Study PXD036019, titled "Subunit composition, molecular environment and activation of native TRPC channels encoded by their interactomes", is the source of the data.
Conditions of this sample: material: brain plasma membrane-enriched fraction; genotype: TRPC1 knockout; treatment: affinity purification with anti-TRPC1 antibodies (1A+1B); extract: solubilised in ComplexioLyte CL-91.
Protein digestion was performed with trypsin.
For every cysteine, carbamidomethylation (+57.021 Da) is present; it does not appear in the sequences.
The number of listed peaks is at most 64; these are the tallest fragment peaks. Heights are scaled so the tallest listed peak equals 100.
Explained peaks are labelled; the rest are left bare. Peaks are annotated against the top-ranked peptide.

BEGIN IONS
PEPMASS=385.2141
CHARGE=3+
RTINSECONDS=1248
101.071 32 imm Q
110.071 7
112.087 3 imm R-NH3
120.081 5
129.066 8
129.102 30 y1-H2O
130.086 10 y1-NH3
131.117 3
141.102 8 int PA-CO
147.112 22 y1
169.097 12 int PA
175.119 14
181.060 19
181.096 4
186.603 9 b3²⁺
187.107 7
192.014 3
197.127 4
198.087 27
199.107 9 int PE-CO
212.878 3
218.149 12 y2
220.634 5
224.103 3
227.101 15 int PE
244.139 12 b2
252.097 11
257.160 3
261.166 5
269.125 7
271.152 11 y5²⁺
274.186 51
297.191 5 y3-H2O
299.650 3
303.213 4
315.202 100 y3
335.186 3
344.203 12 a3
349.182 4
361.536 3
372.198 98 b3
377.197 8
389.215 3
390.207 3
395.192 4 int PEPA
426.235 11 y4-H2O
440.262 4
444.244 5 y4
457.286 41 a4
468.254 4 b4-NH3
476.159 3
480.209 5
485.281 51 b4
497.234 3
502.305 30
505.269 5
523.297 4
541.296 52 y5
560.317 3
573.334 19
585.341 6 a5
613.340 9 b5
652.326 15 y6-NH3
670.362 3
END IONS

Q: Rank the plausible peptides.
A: RSQLQPEPAK
Chance of being right: 99%
Lower-ranked matches: nothing close

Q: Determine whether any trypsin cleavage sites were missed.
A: 1: after R1.

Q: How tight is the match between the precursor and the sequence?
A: The theoretical value, m/z 385.2157, yields a relative error of -4.0 ppm.

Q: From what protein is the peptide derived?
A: ERC protein 2 (Erc2, Q6PH08, Mus musculus), residues 363 to 372 (shared; other genes: 2).